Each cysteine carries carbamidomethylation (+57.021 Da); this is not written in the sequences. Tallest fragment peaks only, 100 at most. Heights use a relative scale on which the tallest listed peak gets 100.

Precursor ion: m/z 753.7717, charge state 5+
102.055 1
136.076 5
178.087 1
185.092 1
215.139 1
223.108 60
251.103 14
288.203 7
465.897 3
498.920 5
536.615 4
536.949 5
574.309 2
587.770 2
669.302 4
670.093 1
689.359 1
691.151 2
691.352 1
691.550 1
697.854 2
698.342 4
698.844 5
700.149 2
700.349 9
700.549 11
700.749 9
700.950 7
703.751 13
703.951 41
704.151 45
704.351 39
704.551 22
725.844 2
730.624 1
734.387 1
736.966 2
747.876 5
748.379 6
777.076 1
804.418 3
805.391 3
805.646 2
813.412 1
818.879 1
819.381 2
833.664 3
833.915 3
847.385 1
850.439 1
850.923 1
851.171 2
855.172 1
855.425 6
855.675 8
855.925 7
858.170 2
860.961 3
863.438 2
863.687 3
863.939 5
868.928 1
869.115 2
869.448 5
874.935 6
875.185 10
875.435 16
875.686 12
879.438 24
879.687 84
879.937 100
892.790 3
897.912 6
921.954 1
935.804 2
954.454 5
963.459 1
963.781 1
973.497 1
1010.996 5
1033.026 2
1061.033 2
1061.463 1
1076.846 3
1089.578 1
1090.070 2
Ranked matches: {"SYPSLTTKVEESGEHVILGTGELYLDCVM[Oxidation]HDLR": "high"}
Mods: oxidation on M29 | Elemental formula: C163H258N42O56S2 | Calculated mass: 3763.8073 Da | Precursor mass error: +3.9 ppm | Explained intensity: 36% | Cleavages seen: 9 of 32 | Protein match: 116 kDa U5 small nuclear ribonucleoprotein component (EFTUD2, Q15029) | Taxon: Homo sapiens | Measured neutral mass: 3763.822 Da | Order not fixed by the main ion series: S1-Y2, P3-V16, G19-T20, G21-E22, L25-D31, L32-R33
Peak assignments:
ion	m/z
imm E	102.055
imm Y	136.076
a2	223.108
b2	251.103
y2	288.203
y9++	587.770
y10++	669.302
y31^5	703.751
y31^5 iso1	703.951
y31^5 iso2	704.151
y31^5 iso3	704.351
y11++	725.844
y13++	818.879
y13++ iso1	819.381
y15++	897.912
y16++	954.454
y17++	1010.996

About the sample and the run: Sampled organism(s): Homo sapiens. Enzymatic digestion was performed using trypsin. Fragmentation type: HCD.